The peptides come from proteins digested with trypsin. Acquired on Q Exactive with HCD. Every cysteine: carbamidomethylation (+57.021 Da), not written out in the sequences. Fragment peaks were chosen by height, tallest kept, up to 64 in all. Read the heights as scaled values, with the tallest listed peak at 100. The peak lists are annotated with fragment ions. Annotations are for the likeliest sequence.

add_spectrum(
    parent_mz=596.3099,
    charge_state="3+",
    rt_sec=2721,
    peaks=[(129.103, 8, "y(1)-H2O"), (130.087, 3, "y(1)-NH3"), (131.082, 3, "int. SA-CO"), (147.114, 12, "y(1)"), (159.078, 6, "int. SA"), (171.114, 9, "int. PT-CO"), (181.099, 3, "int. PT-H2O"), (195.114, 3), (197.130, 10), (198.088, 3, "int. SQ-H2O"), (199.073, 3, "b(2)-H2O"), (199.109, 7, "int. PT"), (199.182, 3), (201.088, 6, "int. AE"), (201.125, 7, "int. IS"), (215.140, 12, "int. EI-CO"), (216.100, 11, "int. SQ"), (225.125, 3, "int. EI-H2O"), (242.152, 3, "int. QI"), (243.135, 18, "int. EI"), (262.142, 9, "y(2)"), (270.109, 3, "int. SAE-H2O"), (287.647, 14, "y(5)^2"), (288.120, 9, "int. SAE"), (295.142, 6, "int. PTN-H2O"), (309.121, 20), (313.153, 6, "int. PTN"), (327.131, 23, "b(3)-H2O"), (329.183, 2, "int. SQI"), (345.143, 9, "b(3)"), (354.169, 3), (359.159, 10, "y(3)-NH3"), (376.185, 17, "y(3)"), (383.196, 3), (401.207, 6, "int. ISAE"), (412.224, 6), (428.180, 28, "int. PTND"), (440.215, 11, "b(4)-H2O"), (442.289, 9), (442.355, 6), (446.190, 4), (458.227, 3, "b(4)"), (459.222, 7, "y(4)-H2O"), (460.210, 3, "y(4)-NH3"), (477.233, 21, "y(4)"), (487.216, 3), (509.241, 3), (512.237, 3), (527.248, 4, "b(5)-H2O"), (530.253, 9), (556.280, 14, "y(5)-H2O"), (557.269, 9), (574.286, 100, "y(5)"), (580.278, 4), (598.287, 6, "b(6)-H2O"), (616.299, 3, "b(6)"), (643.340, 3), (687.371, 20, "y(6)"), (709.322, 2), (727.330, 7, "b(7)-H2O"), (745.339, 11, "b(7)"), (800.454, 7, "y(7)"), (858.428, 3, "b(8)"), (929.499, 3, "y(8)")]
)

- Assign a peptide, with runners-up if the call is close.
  {"ESQISAEIELLPTNDK": "confident, 99%"}